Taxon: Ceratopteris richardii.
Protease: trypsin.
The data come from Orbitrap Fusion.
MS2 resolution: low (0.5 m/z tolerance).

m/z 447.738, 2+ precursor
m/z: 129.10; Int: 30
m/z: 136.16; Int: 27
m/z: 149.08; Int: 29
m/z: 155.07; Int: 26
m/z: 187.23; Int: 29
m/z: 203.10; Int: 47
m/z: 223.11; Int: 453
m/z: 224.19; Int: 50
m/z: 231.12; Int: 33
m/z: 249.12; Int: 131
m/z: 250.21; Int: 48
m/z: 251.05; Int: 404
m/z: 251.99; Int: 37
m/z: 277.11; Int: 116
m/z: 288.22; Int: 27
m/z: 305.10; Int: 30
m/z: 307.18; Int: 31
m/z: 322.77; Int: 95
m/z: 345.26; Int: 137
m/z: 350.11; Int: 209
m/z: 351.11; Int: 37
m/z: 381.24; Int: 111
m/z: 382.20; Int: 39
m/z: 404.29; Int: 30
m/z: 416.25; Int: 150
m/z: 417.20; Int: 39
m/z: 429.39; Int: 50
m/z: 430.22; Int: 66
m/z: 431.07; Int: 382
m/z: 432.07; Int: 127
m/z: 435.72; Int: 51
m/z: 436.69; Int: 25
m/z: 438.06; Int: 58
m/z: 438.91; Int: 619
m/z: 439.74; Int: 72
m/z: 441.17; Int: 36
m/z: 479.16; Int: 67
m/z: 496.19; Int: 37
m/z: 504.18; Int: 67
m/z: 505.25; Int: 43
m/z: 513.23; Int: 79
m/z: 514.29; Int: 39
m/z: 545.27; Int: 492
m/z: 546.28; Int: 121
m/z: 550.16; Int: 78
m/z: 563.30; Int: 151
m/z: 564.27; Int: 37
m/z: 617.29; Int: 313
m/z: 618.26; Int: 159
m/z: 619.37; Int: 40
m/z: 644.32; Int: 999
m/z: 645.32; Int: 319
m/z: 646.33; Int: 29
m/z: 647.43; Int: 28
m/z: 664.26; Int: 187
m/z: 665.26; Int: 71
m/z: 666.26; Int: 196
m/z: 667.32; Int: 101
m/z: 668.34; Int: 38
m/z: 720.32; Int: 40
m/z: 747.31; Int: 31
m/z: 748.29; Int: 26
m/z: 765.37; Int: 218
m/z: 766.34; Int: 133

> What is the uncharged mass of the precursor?
Using (m/z − 1.00728) × 2, the mass is 893.461 Da.

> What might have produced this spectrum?
SYVEAGIR
Estimated confidence: very strong, 99%
Other possibilities: n/a

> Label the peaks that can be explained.
imm(Y) (136.16), a2 (223.11), b2 (251.05), y2 (288.22), y6++ (322.77), y3 (345.26), b3 (350.11), b3 iso1 (351.11), y4 (416.25), y4 iso1 (417.20), precursor-H2O++ (438.91), b4 (479.16), y5 (545.27), y5 iso1 (546.28), b5 (550.16), y6 (644.32), y6 iso1 (645.32), b7 (720.32)

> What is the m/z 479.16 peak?
m/z 479.16 is labelled b4, which refers to the first 4 residues (SYVE), charge 1+.

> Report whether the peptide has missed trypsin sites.
Zero missed sites.